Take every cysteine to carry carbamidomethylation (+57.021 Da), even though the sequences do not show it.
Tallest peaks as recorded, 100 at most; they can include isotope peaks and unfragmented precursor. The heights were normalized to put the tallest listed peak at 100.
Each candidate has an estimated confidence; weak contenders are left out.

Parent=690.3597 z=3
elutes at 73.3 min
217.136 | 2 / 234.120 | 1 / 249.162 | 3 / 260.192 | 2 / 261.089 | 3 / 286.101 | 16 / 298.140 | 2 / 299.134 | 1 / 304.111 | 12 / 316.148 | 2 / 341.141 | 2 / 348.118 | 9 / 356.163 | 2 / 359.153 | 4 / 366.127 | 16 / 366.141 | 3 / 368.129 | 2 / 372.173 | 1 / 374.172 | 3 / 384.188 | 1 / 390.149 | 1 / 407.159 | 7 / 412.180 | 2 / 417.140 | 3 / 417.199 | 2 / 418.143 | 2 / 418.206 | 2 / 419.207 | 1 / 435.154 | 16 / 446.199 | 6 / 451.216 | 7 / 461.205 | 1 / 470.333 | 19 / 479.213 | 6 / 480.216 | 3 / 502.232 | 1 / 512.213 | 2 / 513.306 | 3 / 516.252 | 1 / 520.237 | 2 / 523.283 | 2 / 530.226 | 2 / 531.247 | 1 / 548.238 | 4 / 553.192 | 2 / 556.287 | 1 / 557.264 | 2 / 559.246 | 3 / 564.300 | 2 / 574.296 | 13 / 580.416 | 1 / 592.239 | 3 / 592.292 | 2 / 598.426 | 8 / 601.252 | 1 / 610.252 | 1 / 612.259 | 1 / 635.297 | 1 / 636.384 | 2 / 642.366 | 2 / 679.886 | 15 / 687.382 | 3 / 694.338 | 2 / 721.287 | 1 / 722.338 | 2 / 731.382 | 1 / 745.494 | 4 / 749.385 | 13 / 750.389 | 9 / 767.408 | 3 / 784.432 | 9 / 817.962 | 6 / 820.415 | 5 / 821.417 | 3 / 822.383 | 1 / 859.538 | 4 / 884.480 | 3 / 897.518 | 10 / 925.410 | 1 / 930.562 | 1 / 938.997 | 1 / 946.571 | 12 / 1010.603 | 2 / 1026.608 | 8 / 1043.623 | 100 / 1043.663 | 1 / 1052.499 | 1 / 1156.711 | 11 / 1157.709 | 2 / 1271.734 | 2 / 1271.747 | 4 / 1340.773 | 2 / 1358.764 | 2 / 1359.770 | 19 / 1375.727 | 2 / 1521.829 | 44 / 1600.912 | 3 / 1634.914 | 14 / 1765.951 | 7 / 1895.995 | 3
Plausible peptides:
1. SSEMIYSDLPSNFKPIIK (prob. 99%)
PTMs: none | Chemical formula: C94H149N21O29S | Intensity explained: 67% | Backbone bonds with an ion: 12 of 17 | Protein match: Vitellogenin (LOC115192166, A0A674F724) | Location: 955-972 | Order not fixed by the main ion series: S1-E3, P15-K18
Interpreted peaks: 470.333 = y4+, 598.426 = y5+, 745.494 = y6+, 859.538 = y7+, 946.571 = y8+, 1043.623 = y9+, 1156.711 = y10+, 1271.734 = y11+, 1358.764 = y12+, 679.886 = y12++, 1521.829 = y13+, 1634.914 = y14+, 817.962 = y14++, 1765.951 = y15+, 304.111 = b3+, 435.154 = b4+, 548.238 = b5+, 513.306 = y9-H2O++, 938.997 = y16-H2O++, 286.101 = b3-H2O+, 417.140 = b4-H2O+, 530.226 = b5-H2O+, 407.159 = a4+, 261.089 = int(EM), 298.140 = int(SDL-H2O), 299.134 = int(PSN), 316.148 = int(SDL), 348.118 = int(YSD-H2O), 356.163 = int(EMI-H2O), 366.127 = int(YSD), 374.172 = int(EMI), 446.199 = int(PSNF), 461.205 = int(SEMI), 479.213 = int(IYSD), 574.296 = int(PSNFK), 480.216 = int(IYSD) iso1, 1157.709 = y10+ iso1

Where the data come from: Protein digestion was performed with trypsin. Acquisition instrument: timsTOF Pro.